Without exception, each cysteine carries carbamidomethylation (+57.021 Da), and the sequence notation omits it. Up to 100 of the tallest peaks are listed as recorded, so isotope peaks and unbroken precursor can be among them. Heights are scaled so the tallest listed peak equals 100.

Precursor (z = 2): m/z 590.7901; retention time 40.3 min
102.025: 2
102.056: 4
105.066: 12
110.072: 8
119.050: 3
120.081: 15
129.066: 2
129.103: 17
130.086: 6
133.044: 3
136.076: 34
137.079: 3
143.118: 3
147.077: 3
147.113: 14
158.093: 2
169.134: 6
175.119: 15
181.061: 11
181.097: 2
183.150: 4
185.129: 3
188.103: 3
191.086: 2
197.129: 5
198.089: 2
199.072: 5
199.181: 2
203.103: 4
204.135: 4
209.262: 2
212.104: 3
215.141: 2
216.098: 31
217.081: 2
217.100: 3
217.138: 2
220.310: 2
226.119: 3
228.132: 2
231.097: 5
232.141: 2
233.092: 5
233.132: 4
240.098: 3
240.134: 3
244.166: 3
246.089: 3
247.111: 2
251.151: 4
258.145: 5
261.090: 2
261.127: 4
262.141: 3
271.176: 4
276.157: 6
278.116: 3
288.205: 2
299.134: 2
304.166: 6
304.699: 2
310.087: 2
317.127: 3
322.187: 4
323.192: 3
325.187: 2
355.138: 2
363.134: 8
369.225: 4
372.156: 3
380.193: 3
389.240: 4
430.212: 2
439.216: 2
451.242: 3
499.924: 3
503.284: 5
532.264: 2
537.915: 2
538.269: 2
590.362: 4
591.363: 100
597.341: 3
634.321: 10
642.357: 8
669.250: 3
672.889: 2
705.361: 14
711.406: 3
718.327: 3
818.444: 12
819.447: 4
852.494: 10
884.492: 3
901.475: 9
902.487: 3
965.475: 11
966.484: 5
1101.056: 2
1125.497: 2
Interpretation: SQM[Oxidation]LAMNIEK - near certain, 99%
Chemical formula: C48H85N13O17S2
Precursor error: +2.4 ppm
Share of listed intensity explained: 30%
Backbone bonds with an ion: 8 of 9
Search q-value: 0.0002
Protein: Eukaryotic translation initiation factor 3 subunit E (Eif3e, P60229)
Protein positions: 415-424
Protein's organism: Mus musculus
Neutral mass: 1179.566 Da
Interpreted peaks: y1 = 147.113, y2 = 276.157, y3 = 389.240, y4 = 503.284, y5 = 634.321, y6 = 705.361, y7 = 818.444, y8 = 965.475, b2 = 216.098, b3 = 363.134, y1-H2O = 129.103, y1-NH3 = 130.086, y2-H2O = 258.145, y9-H2O(2+) = 538.269, b2-H2O = 198.089, b2-NH3 = 199.072, b3-CH4SO = 299.134, a2 = 188.103, int. AMN = 317.127, int. LAMN = 430.212, Imm-E = 102.056, b2 iso1 = 217.100, y7 iso1 = 819.447, y8 iso1 = 966.484

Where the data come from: Sample: Mus musculus. Conditions of this sample: strain: E14 mouse embryonic stem cells; material: cell lysate; genotype: stable expression of human PADI4; extract: cyclic peptide pull-down. Digestion protease: trypsin. These are HCD spectra acquired on Q Exactive.